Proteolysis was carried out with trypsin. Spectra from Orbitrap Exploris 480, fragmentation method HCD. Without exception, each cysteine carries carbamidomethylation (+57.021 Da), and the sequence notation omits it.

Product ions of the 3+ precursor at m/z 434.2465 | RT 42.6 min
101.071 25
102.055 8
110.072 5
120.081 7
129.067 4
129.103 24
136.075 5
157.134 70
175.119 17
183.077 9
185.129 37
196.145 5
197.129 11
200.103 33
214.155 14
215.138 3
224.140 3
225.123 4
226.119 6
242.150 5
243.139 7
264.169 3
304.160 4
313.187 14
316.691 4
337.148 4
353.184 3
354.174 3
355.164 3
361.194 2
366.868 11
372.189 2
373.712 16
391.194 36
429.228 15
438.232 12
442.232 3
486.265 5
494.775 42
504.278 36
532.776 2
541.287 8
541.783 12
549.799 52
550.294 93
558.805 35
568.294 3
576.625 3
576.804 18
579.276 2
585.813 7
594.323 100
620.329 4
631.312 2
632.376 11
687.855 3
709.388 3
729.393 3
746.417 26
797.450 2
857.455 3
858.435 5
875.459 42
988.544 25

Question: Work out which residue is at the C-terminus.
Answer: R, that is, arginine.

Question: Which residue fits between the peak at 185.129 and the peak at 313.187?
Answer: A gap of 128.058 fits glutamine (Q), residue mass 128.059.

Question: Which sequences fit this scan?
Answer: {"LAQIENKLSER": 0.99}

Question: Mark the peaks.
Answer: 101.07 Q immonium, 102.06 E immonium, 157.13 a2, 175.12 y1, 185.13 b2, 200.10 internal AQ, 214.16 internal QI-CO, 242.15 internal QI, 304.16 y2, 313.19 b3, 316.69 y5^2, 372.19 internal ENK, 373.71 y6^2, 391.19 y3, 429.23 y7-H2O^2, 438.23 y7^2, 442.23 internal AQIE, 486.27 y4-H2O, 494.78 y8^2, 504.28 y4, 549.80 y9-H2O^2, 550.29 y9-NH3^2, 558.81 y9^2, 585.81 y10-NH3^2, 594.32 y10^2, 632.38 y5, 729.39 y6-NH3, 746.42 y6, 797.45 b7, 857.46 y7-H2O, 858.44 y7-NH3, 875.46 y7, 988.54 y8